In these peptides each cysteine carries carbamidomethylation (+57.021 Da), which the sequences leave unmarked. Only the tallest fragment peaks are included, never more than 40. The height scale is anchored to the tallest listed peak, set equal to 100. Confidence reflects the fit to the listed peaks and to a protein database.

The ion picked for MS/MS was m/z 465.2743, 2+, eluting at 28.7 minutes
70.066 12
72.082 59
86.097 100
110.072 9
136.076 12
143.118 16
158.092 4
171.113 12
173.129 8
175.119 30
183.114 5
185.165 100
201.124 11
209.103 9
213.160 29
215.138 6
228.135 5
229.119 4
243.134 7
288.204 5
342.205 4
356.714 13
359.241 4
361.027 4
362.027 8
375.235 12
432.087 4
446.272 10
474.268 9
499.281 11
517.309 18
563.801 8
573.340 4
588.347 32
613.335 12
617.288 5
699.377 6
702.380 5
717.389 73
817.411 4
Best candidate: VIEAAASLR (firm, 99%)
PTMs: none; Explained intensity: 75%; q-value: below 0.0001; Protein: Arginine--tRNA ligase (argS, Q0RD93); Residues: 478-486
Peak assignments: 72.082 = immonium V, 86.097 = immonium L/I, 158.092 = y1-NH3, 173.129 = int. SL-CO, 175.119 = y1, 183.114 = int. SL-H2O, 185.165 = a2, 201.124 = int. SL, 213.160 = b2, 215.138 = int. IE-CO, 243.134 = int. IE, 288.204 = y2, 342.205 = b3, 375.235 = y3, 446.272 = y4, 517.309 = y5, 588.347 = y6, 699.377 = y7-H2O, 717.389 = y7

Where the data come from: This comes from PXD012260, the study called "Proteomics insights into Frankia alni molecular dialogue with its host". The analysed material came from Frankia alni ACN14a. Sample conditions: strain: ACN14a. The digest was prepared with trypsin. Instrument = Q Exactive.